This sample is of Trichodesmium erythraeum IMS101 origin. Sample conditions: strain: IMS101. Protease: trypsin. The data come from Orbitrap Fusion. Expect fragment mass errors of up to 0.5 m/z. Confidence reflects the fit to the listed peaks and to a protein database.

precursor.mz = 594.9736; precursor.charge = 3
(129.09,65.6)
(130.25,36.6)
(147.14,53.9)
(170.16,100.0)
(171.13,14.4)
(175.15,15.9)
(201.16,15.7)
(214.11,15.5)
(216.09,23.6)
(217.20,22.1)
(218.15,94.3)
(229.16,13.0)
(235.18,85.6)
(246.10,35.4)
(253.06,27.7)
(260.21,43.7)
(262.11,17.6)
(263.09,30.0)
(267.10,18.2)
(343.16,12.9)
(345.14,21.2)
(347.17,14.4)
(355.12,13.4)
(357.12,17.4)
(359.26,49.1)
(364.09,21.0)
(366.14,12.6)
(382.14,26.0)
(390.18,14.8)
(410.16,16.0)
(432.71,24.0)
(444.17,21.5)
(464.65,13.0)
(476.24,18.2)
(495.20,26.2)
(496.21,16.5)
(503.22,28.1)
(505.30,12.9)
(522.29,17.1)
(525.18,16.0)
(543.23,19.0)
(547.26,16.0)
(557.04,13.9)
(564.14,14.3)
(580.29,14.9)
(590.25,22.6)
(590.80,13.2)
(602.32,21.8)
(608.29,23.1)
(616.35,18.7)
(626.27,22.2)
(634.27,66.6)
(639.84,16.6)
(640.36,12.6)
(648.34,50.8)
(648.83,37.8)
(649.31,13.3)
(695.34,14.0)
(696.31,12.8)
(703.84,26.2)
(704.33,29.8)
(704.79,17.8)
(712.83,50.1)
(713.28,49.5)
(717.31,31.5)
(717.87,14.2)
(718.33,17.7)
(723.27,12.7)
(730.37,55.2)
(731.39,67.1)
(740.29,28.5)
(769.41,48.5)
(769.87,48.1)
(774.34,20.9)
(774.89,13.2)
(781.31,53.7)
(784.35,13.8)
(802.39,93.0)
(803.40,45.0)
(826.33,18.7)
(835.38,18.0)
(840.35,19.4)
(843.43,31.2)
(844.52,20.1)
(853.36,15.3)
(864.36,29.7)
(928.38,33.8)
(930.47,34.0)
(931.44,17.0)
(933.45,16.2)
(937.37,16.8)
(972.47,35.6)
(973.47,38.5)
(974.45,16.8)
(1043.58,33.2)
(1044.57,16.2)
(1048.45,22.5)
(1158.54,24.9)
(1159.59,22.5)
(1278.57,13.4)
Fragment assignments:
m/z 147.14: y1 +K
m/z 260.21: y2 +I
m/z 359.26: y3 +V
m/z 602.32: y5 +QD
m/z 731.39: y6 +E
m/z 802.39: y7 +A
m/z 930.47: y8 +K
m/z 1043.58: y9 +L
m/z 522.29: y9(2+)
m/z 1158.54: y10 +D
m/z 580.29: y10(2+)
m/z 648.34: y11(2+) +H
m/z 769.41: y13(2+) +IE
m/z 246.10: b2 +NM
m/z 740.29: b6
m/z 853.36: b7 +L
m/z 129.09: y1-18
m/z 608.29: b5-17
m/z 723.27: b6-17
m/z 218.15: a2
m/z 703.84: b12-18(2+) or y12-18(2+)
m/z 712.83: y12(2+) or b12(2+)
m/z 835.38: b7-18 or y14(2+)
m/z 803.40: y7+i
m/z 931.44: y8+i
m/z 1044.57: y9+i
m/z 1159.59: y10+i
Likeliest peptide: NMIEHDLKAEQDVIK
Confidence: very strong, 99%
Close rivals: none in contention
Modifications: none | Error: +0.4 ppm | Intensity explained: 37% | Backbone bonds with an ion: 11 of 14 | From protein: Ferritin and Dps (dps, Q5GMY2) | Position in protein: 118-132 | Organism: Trichodesmium erythraeum | Precursor neutral mass: 1781.899 Da | Stretches of unproven order: N1-M2, I3-E4, Q11-D12